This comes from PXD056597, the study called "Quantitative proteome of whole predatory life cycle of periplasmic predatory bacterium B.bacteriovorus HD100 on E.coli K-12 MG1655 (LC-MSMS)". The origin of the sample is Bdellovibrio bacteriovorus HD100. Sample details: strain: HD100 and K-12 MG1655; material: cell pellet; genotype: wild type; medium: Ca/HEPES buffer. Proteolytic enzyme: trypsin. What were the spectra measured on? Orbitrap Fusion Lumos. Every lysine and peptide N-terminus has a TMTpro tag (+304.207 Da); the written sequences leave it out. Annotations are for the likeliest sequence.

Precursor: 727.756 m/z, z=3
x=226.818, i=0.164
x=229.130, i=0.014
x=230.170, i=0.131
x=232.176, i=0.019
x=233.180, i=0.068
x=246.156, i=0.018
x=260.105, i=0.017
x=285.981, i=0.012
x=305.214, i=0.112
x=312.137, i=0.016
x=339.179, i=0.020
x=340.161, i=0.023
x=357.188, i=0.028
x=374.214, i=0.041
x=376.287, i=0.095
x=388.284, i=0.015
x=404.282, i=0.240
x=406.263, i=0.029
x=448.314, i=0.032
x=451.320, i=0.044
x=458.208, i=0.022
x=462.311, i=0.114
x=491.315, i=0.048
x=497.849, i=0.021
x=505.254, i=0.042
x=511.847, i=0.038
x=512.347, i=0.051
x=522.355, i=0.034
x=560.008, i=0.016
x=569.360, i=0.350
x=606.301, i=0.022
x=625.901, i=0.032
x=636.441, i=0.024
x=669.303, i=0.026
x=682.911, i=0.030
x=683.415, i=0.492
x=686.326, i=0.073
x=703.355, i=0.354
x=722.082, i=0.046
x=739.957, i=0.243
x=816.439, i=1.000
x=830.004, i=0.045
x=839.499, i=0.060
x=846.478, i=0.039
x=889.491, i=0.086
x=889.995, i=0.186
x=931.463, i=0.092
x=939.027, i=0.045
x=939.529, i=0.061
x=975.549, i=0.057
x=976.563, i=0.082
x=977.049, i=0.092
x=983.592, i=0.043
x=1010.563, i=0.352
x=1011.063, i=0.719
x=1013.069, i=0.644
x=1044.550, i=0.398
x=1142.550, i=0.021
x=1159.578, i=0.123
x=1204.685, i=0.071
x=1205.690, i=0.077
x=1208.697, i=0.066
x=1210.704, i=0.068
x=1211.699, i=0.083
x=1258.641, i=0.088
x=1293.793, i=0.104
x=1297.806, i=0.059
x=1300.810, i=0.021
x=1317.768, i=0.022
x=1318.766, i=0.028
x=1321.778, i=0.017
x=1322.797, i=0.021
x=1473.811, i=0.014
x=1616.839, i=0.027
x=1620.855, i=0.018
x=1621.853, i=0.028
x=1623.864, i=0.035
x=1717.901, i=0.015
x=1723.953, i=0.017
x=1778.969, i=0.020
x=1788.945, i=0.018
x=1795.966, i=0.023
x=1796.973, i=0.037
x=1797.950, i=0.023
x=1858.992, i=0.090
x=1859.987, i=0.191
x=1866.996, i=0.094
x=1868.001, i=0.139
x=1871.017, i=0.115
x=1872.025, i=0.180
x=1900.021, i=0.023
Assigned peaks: y2 +AR = 246.16; y3 +Q = 374.21; y4 +M = 505.25; y5 +T = 606.30; y6 +P = 703.36; y7 +L = 816.44; y8 +D = 931.46; y9 +L = 1044.55; y10 +D = 1159.58; y11 +V = 1258.64; y13++ +SK = 889.49; b1 +V = 404.28; b2 +S = 491.32; b3++ +K = 462.31; b4++ +V = 511.85; b5++ +D = 569.36; b6++ +L = 625.90; b7++ +D = 683.42; b8++ +L = 739.96; y2-NH3 = 229.13; y3-NH3 = 357.19; y6-NH3 = 686.33; y10-NH3 = 1142.55; b10-H2O++ = 830.00; a1 = 376.29; prec-NH3+++ = 722.08; MQ internal = 260.11; PTMQ internal = 458.21; cleaved tag = 305.21
Candidates, best first: {"VSKVDLDLPTMQAR": "almost certain, 99%"}
Formula: C83[13C]14H167N21[15N]4O28S
Monoisotopic mass: 2180.2484 Da
Explained intensity: 47%
Cleavages seen: 12 of 13
Organism: Bdellovibrio bacteriovorus
Precursor neutral mass: 2180.246 Da